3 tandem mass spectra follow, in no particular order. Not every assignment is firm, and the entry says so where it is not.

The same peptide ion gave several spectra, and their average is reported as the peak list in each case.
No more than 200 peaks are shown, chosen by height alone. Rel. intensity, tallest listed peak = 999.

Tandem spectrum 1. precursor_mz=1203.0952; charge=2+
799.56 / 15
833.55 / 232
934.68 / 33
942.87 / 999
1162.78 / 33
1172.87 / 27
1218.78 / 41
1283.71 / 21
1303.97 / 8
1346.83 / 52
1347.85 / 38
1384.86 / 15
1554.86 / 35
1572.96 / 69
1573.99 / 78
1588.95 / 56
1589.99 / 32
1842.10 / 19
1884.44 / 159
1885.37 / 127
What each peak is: 833.55 = y7; 1346.83 = y12; 1588.95 = y14; 942.87 = y17^2; 1572.96 = b15; 799.56 = b8-H2O; 1283.71 = b12-H2O; 1384.86 = b13-H2O; 1554.86 = b15-H2O; 1842.10 = b18-H2O; 1347.85 = y12 M+1; 1573.99 = b15 M+1; 1589.99 = y14 M+1
Likeliest peptide: TDGFTPPTIEELTGISSIEQNR
Certainty: tentative

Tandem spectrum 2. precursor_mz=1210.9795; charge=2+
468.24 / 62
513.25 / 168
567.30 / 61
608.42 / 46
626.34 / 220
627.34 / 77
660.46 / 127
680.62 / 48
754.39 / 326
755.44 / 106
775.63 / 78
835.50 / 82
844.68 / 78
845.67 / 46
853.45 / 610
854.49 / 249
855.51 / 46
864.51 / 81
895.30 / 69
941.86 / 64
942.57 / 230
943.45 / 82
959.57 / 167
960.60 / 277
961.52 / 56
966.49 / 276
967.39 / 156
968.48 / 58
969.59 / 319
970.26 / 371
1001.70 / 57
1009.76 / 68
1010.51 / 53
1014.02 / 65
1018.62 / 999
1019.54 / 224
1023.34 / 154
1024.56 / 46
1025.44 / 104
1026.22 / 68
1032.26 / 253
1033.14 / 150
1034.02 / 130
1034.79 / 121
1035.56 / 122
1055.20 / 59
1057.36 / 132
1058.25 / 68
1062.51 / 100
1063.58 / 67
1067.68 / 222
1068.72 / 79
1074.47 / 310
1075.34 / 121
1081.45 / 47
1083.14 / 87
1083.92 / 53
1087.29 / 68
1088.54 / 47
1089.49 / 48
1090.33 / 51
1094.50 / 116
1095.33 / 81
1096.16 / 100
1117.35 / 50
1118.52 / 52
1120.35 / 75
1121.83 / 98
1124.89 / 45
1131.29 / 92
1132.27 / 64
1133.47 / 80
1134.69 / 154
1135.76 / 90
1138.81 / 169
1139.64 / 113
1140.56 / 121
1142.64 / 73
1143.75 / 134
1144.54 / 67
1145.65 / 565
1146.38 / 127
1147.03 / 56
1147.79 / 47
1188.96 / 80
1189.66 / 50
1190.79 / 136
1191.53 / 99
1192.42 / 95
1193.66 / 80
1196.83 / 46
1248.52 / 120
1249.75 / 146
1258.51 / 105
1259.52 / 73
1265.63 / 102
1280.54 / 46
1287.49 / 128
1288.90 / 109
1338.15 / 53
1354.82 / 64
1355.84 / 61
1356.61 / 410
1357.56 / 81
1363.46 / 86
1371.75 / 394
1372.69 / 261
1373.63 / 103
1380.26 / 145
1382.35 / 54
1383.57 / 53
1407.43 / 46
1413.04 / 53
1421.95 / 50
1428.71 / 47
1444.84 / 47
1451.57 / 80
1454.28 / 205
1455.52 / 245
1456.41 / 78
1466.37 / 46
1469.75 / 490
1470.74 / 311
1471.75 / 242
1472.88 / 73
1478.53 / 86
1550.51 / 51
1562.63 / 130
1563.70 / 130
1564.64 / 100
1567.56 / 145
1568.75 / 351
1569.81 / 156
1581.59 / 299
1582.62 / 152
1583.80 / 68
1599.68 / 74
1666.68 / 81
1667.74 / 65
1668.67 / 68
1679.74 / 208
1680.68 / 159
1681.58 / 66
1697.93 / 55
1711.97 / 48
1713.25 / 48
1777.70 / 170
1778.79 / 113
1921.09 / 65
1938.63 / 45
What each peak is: 1455.52 = y11; 1568.75 = y12; 513.25 = b4; 626.34 = b5; 754.39 = b6; 853.45 = b7; 966.49 = b8; 1133.47 = b9; 1248.52 = b10; 1363.46 = b11; 1478.53 = b12; 1550.51 = y12-H2O; 1777.70 = y14-H2O; 608.42 = b5-H2O; 835.50 = b7-H2O; 1035.56 = b9-H3PO4; 1265.63 = b11-H3PO4; 627.34 = b5 M+1; 755.44 = b6 M+1; 854.49 = b7 M+1; 967.39 = b8 M+1; 1456.41 = y11 M+1; 1569.81 = y12 M+1; 1778.79 = y14-H2O M+1
Likeliest peptide: (+28.03)-EEPEIQVLS(+79.97)DDDS(+79.97)DEEQ(+0.98)VK(+28.03)
Certainty: firm
Modified residues: dimethylation on the N-terminus, phosphorylation on S9, phosphorylation on S13, deamidation on Q17 and dimethylation on K19
Elemental formula: C94H151N21O49P2

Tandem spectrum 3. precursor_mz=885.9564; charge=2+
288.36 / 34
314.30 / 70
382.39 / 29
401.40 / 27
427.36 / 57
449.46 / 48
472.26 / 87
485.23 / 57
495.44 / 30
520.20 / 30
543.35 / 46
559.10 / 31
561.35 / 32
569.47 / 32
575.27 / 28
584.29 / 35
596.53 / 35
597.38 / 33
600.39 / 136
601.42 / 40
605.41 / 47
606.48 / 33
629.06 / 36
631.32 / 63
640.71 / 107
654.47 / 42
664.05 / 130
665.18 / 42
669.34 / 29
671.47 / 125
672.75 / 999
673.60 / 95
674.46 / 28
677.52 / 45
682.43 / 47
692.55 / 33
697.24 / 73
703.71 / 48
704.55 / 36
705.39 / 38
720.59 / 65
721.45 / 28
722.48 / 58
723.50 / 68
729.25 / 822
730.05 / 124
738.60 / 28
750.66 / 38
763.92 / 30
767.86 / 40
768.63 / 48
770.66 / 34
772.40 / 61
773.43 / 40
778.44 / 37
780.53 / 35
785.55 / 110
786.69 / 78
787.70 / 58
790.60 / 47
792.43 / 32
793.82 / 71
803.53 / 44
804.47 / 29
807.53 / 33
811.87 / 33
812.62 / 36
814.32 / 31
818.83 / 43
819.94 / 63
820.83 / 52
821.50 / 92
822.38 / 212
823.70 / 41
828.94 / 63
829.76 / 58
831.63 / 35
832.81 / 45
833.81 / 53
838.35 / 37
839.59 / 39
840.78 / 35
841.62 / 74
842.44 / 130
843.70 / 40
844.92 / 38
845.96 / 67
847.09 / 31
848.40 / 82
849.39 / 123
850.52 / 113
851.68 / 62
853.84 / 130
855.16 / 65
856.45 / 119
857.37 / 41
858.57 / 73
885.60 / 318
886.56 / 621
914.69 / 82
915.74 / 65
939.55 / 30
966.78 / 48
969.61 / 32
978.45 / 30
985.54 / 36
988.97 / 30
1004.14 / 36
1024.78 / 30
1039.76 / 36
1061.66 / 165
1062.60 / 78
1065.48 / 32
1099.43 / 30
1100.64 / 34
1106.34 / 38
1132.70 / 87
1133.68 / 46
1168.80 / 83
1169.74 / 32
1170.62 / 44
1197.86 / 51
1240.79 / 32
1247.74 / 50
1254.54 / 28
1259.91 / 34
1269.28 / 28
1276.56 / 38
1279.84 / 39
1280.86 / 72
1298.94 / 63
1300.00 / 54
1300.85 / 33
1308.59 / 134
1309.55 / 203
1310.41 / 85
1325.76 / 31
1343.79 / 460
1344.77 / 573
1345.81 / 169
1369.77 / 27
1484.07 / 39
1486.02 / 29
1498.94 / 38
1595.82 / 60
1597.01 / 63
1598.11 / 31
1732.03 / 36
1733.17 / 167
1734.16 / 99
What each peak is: 288.36 = y2; 401.40 = y3; 472.26 = y4; 543.35 = y5; 600.39 = y6; 671.47 = y7; 1247.74 = y12; 1344.77 = y13; 672.75 = y13^2; 729.25 = y14^2; 314.30 = b3; 427.36 = b4; 856.45 = b8; 985.54 = b9; 1100.64 = b10; 654.47 = y7-NH3; 664.05 = y13-H2O^2; 838.35 = b8-H2O; 601.42 = y6 M+1; 857.37 = b8 M+1; 1345.81 = y13 M+1
Likeliest peptide: AIELPNAM(+15.99)EN(+0.98)AGAALIR
Certainty: fair
Other candidates: AIELPN(+0.98)AM(+15.99)ENAGAALIR [speculative]

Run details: The sample comes from Arabidopsis thaliana. Fragmented using CID. The fragment scans are low resolution (about ±0.5 m/z).